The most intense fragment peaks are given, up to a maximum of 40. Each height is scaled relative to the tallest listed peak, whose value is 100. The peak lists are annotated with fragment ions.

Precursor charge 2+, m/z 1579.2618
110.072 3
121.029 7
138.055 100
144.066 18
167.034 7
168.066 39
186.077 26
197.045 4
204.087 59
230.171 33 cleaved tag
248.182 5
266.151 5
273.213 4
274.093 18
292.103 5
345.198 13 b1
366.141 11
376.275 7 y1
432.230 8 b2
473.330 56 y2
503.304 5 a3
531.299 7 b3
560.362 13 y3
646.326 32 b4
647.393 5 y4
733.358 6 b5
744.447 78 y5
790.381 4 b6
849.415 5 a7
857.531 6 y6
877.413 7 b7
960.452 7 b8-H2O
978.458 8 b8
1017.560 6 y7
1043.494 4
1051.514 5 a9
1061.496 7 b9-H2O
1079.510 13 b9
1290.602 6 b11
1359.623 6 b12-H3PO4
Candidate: [+229.1629]-DSVDSGSTTPNS[+79.9663]PVSESALC[+57.0215]IPSSPK[+229.1629]
ID confidence: 60%
Close rivals: [+229.1629]-DSVDSGSTTPNSPVSES[+79.9663]ALC[+57.0215]IPSSPK[+229.1629] [20%]; [+229.1629]-DSVDSGSTTPNSPVS[+79.9663]ESALC[+57.0215]IPSSPK[+229.1629] [15%]
Species: Mus musculus

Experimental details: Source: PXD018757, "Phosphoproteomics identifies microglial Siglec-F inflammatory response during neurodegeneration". Material from Mus musculus was analysed. Sample details: method: TMT labelled, phosphopeptide enrichment, LC-MS/MS. Proteolysis was carried out with trypsin. Method used for fragmentation: HCD.